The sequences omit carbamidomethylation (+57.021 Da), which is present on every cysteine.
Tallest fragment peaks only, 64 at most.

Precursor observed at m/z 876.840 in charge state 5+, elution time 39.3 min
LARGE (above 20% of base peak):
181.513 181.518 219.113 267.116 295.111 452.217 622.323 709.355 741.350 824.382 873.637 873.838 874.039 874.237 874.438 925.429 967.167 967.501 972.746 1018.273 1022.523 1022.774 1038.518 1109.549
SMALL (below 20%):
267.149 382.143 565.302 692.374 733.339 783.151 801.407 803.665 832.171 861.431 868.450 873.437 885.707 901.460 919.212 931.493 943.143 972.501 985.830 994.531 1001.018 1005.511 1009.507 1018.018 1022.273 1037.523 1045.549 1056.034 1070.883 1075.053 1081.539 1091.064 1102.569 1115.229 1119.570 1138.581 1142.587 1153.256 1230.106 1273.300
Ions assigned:
452.217 y4
565.302 y5
622.323 y6
709.355 y7
824.382 y8
925.429 y9
1038.518 y10
1109.549 y11
1142.587 y22++
967.167 y27+++
1081.539 y30+++
295.111 b2
382.143 b3
1138.581 b10
741.350 b13++
861.431 y9-CH4SO
1045.549 y11-CH4SO
267.116 a2
873.437 prec-NH3^5
873.637 prec-NH3^5 isotope
873.838 prec-NH3^5 2nd isotope
874.039 prec-NH3^5 3rd isotope
967.501 y27+++ isotope
Top candidate: YMSLTDKSVLDNNPELYIHLQPNKADGTLAITDSGIGM(+15.99)TK (confidence 0.90)
Modifications: oxidation on M38 | Chemical formula: C190H307N49O65S2 | Share of listed intensity explained: 47% | Backbone bonds with an ion: 13 of 39 | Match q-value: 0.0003 | From protein: Histidine kinase/HSP90-like ATPase domain-containing protein (CHLRE_09g386750v5, A8J1U1) | Protein positions: 51-90 | Protein's organism: Chlamydomonas reinhardtii | Neutral mass: 4379.164 Da | Order taken from the database: Y1-M2, L4-L10, D11-N13, P14-I18, H19-L29, G37-K40

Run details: The sample was taken from Chlamydomonas reinhardtii. The sample: strain: CC-4422 (dhc1b-3, mt+); genotype: dhc1b-3 temperature-sensitive dynein-2 heavy chain mutant; material: cilia; treatment: 34 °C for 10 hours, in situ DSSO cross-linking; medium: Tris-acetate-phosphate (TAP); extract: DSSO cross-linked peptides, size exclusion chromatography fraction; fraction: SEC B2. The sample was digested using trypsin. For these measurements the instrument was Orbitrap Eclipse.